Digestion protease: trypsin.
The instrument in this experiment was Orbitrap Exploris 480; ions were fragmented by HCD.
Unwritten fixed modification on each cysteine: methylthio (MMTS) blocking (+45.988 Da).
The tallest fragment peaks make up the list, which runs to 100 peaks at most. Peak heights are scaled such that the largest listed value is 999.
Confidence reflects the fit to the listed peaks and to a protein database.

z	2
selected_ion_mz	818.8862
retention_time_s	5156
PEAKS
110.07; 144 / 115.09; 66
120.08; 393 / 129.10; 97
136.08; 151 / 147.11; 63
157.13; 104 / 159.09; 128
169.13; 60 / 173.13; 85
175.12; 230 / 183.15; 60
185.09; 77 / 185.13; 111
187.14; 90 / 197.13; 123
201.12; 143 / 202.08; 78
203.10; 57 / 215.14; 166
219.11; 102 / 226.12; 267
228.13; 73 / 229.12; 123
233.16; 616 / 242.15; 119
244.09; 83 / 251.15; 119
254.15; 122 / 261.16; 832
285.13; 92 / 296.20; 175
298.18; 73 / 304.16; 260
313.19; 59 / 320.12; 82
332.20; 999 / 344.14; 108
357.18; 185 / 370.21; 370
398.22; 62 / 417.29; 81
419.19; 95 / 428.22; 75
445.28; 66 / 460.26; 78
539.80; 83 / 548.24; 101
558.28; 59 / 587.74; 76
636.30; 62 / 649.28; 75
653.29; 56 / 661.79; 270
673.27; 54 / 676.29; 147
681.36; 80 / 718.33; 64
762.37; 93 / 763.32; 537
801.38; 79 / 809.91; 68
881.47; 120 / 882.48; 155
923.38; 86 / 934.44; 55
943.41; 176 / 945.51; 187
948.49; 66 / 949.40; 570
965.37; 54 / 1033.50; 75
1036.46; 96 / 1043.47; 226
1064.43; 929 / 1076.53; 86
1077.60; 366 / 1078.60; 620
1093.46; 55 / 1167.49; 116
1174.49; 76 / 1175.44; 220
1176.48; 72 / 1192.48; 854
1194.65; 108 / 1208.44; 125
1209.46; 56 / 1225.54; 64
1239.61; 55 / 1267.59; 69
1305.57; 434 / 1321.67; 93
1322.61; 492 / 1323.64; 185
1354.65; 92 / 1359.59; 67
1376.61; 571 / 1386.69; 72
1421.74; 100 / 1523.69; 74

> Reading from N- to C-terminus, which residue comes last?
Arginine (R)

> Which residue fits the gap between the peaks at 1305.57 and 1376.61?
A gap of 71.04 fits alanine (A), residue mass 71.04.

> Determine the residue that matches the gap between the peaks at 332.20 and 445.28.
The gap equals 113.08 and corresponds to leucine or isoleucine (L/I), which has a residue mass of 113.08.

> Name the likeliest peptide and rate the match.
IFALQDWSQEDER
Match confidence: 0.99

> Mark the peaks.
175.12 y1; 304.16 y2; 419.19 y3; 548.24 y4; 676.29 y5; 763.32 y6; 949.40 y7; 1064.43 y8; 1192.48 y9; 1305.57 y10; 653.29 y10^2; 1376.61 y11; 1523.69 y12; 261.16 b2; 332.20 b3; 445.28 b4; 1174.49 y9-H2O; 1175.44 y9-NH3; 587.74 y9-H2O^2; 1359.59 y11-NH3; 233.16 a2; 157.13 AL-CO internal; 185.13 AL internal; 219.11 FA internal; 242.15 LQ internal; 244.09 QD internal; 313.19 ALQ internal; 357.18 LQD internal; 460.26 FALQ internal; 120.08 Imm-F; 159.09 Imm-W
Likely interfering peptide: LTVEDPVTVEYITR/2 at m/z 817.94, with 215.14 b2; 558.28 b5; 881.47 y7; 1077.60 y9; 1321.67 y11